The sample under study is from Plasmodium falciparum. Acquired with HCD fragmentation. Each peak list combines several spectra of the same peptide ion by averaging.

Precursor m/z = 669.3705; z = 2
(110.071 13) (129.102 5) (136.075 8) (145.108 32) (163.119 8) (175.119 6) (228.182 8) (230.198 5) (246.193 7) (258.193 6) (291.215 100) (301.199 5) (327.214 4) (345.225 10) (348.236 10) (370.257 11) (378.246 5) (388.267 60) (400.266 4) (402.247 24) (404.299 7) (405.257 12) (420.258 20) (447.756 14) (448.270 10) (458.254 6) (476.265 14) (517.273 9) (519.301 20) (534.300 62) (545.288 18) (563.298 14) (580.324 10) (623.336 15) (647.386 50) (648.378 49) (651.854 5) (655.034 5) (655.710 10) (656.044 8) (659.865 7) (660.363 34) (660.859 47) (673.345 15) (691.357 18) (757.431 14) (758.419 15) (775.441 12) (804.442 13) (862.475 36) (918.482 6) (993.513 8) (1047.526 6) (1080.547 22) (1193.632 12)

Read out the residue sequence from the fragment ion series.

The precursor at m/z 669.3705, charge 2+, has a neutral mass of 1336.726 Da.

Reading from the C-terminal end, the y series starts at water plus a proton (19.018):
y1 291.215: +272.197 = K(+144.10)
y2 420.258: +129.043 = E
y3 534.300: +114.042 = N
y4 647.386: +113.086 = L/I
y5 775.441: +128.055 = Q
y6 862.475: +87.034 = S
y7 993.513: +131.038 = M
y8 1080.547: +87.034 = S
What is left from the last y ion to MH+: 257.19 = L/I with the terminal +144.10

The b ladder begins at 1.007 (a proton) and is read from the N-terminus:
b1 258.193: +257.186 = L/I with the terminal +144.10
b2 345.225: +87.032 = S
b3 476.265: +131.040 = M
b4 563.298: +87.033 = S
b5 691.357: +128.059 = Q
b6 804.442: +113.085 = L/I
b7 918.482: +114.040 = N
b8 1047.526: +129.044 = E
The whole peptide (MH+ - H2O) lies 272.20 above the last b ion, matching K(+144.10)

The peptide matched here is [+144.1021]-LSMSQLNEK[+144.1021]; its mass is calculated as 1336.726 Da. Caveat: nothing in these steps tells L from I.

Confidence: secure, 99%
Ions assigned: 291.215 (y1) | 534.300 (y3) | 647.386 (y4) | 660.859 (p-NH3²⁺) | 862.475 (y6) | 660.363 (p-H2O²⁺) | 145.108 (tag ion) | 402.247 (y2-H2O) | 1080.547 (y8) | 420.258 (y2) | 691.357 (b5) | 545.288 (b4-H2O) | 758.419 (y5-NH3) | 673.345 (b5-H2O) | 476.265 (b3) | 563.298 (b4) | 757.431 (y5-H2O) | 804.442 (b6) | 775.441 (y5) | 345.225 (b2) | 448.270 (a3) | 517.273 (y3-NH3) | 993.513 (y7) | 1047.526 (b8) | 458.254 (b3-H2O) | 258.193 (b1) | 918.482 (b7) | 230.198 (a1) | 327.214 (b2-H2O)